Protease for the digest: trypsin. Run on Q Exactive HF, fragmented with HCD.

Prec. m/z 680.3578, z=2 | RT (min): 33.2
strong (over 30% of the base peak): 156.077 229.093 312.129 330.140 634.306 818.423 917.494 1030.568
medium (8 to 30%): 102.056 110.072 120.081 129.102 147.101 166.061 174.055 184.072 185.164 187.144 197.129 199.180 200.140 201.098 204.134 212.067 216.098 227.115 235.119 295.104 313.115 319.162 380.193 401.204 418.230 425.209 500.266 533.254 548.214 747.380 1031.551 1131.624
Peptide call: NNTIVAITDVDGK
Conf.: 99%
Competing matches: -
PTMs: none
Precursor error: -2.3 ppm
Matched intensity: 69%
Bond coverage: 10 of 12
Precursor neutral mass: 1358.701 Da
Termini: one end was not made by the enzyme
Residues the ladder does not order: G12-K13
What each peak is: 129.102: y1-H2O | 201.098: a2 | 204.134: y2 | 212.067: b2-NH3 | 216.098: int(NT) | 229.093: b2 | 312.129: b3-H2O | 313.115: b3-NH3 | 319.162: y3 | 330.140: b3 | 401.204: y4-NH3 | 418.230: y4 | 425.209: b4-H2O | 533.254: y5 | 634.306: y6 | 747.380: y7 | 818.423: y8 | 917.494: y9 | 1030.568: y10 | 1131.624: y11